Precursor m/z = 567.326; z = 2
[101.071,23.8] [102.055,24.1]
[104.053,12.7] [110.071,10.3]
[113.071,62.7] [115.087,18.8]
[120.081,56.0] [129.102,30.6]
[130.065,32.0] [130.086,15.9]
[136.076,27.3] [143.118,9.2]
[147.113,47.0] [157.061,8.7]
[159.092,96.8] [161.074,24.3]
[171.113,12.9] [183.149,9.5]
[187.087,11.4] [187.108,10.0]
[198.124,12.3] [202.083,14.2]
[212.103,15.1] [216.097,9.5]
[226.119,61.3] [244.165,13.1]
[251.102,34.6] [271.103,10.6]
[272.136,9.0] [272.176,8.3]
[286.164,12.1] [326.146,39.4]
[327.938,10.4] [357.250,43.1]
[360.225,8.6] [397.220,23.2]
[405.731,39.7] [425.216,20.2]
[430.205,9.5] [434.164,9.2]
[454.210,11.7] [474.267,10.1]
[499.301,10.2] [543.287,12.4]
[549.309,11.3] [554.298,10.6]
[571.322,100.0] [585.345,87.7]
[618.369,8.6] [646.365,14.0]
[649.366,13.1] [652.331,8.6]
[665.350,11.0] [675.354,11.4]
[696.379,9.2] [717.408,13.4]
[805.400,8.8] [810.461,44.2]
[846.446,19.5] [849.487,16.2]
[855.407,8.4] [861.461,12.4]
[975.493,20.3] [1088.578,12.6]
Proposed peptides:
1) (-17.03)-QVLPQPMPIK, probability 99%
Modified residues: cyclisation to pyroglutamate on the N-terminus; Formula: C53H88N12O13S; Cleavages seen: 5 of 9; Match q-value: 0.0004; Species: Mus musculus
Matched peaks: 101.071 is immonium Q; 104.053 is immonium M; 129.102 is y1-H2O; 130.086 is y1-NH3; 147.113 is y1; 357.250 is y3; 397.220 is y7-NH3^2; 405.731 is y7^2; 454.210 is internal PQPM; 549.309 is b5; 585.345 is y5; 646.365 is b6; 696.379 is y6-NH3; 810.461 is y7
Likely also present: GMQIRYNVSQLEEWLRDK/4 at m/z 567.04, with 717.408 is y5; 846.446 is y6; 975.493 is y7; 1088.578 is y8

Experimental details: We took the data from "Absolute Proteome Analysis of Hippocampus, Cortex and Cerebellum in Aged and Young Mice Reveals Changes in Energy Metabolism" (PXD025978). Origin (species): Mus musculus. Conditions of this sample: strain: C57BL/10J; extract: SDS lysate, MED FASP LysC and trypsin digest. Protease: trypsin. The instrument was Q Exactive HF, and the fragmentation method was HCD.